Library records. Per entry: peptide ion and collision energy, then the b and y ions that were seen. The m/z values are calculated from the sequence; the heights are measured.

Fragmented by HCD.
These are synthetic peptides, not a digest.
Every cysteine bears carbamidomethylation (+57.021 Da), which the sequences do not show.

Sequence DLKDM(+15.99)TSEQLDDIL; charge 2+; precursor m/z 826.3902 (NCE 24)
132.102/30 y(1)
229.118/180 b(2)
245.186/190 y(2)
357.213/40 b(3)
360.213/20 y(3)
468.703/10 b(8)^2
475.240/30 y(4)
532.732/170 b(9)^2
588.324/50 y(5)
589.274/200 b(10)^2
619.276/110 b(5)
646.787/180 b(11)^2
704.301/1000 b(12)^2
716.383/50 y(6)
720.323/150 b(6)
760.843/230 b(13)^2
807.355/90 b(7)
845.425/20 y(7)
936.398/200 b(8)
1064.456/270 b(9)
1177.541/150 b(10)
1292.568/150 b(11)
1407.594/660 b(12)
1423.662/20 y(12)
1520.678/30 b(13)

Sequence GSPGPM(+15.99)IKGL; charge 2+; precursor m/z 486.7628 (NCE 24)
145.061/20 b(2)
414.736/1000 y(8)^2
458.252/10 y(9)^2
674.391/30 y(6)
731.412/30 y(7)
828.465/50 y(8)

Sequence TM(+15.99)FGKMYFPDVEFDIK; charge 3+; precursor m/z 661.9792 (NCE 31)
147.113/180 y(1)
249.090/370 b(2)
260.197/430 y(2)
375.224/70 y(3)
396.159/50 b(3)
438.193/20 b(7)^2
453.180/50 b(4)
481.745/460 y(8)^2
522.292/170 y(4)
555.279/20 y(9)^2
581.275/20 b(5)
651.335/220 y(5)
712.316/120 b(6)
750.403/280 y(6)
766.379/20 y(12)^2
794.889/20 y(13)^2
865.430/310 y(7)
868.424/60 y(14)^2
875.379/200 b(7)
962.483/1000 y(8)
1022.447/160 b(8)
1109.551/120 y(9)
1272.615/70 y(10)
1403.655/30 y(11)

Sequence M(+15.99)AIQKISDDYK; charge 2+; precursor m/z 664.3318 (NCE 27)
147.113/231 y(1)
219.080/231 b(2)
310.176/1000 y(2)
332.164/385 b(3)
425.203/154 y(3)
460.222/77 b(4)
555.295/154 y(9)^2
627.262/231 y(5)
701.401/154 b(6)
740.346/231 y(6)
868.441/231 y(7)
903.460/77 b(8)
996.500/308 y(8)
1018.487/461 b(9)
1109.584/154 y(9)